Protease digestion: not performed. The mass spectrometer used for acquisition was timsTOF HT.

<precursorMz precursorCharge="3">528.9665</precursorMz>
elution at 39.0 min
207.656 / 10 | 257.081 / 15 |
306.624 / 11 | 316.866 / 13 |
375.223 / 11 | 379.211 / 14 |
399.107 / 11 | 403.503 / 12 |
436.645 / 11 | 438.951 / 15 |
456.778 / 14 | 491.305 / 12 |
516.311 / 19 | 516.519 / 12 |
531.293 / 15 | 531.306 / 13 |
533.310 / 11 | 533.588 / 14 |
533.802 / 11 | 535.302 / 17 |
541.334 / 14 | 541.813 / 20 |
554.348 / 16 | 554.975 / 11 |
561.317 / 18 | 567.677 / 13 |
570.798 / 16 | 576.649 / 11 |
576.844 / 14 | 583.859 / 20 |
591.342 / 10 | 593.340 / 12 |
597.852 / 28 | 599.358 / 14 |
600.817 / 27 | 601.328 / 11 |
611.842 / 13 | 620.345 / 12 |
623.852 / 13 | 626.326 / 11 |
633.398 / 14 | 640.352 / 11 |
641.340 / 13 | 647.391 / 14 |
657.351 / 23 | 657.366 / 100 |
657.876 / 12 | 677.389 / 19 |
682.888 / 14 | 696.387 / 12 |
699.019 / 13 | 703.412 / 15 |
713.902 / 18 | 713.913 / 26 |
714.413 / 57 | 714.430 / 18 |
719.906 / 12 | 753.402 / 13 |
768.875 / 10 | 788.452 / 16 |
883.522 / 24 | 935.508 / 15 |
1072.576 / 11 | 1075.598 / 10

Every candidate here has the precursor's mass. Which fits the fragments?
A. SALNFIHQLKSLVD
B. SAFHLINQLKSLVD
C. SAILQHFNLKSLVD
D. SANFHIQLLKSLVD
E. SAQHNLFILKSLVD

The answer is C. b and y ions matched to peaks: 4 for A, 3 for B, 8 for C, 3 for D and 3 for E.

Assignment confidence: very high
Fragment annotation:
ion	m/z
y5	561.317
y10^2+	600.817
b11-NH3^2+	611.842
b11^2+	620.345
y11^2+	657.366
y12^2+	713.902
y7	788.452
y8	935.508
y9	1072.576